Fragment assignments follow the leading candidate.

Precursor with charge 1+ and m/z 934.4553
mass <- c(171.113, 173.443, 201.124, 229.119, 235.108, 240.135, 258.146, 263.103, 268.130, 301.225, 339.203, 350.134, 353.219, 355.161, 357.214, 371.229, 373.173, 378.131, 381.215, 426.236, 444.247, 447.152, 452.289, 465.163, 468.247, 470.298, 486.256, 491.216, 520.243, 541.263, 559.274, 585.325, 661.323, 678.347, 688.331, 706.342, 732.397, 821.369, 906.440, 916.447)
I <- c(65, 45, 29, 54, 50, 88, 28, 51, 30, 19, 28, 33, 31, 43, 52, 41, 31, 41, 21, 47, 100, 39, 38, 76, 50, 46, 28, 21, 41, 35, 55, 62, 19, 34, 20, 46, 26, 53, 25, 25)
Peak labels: y2 at 235.108; y3 at 350.134; y4 at 465.163; b2 at 201.124; b3 at 258.146; b4 at 357.214; b5 at 470.298; b6 at 585.325; y4-H2O at 447.152; b4-H2O at 339.203; b5-H2O at 452.289; parent-H2O at 916.447; internal TGVL at 371.229
Candidate: VTGVLDDCL
P(correct): 0.99
Chemical formula: C39H67N9O15S
Share of listed intensity explained: 33%
Cleavages seen: 6 of 8
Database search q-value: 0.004
Organism: Homo sapiens
Measured neutral mass: 933.448 Da
Residues the ladder does not order: V1-T2, C8-L9

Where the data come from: The sample was sourced from Homo sapiens. Digestion enzyme: none used. The measurements were made on Orbitrap Fusion.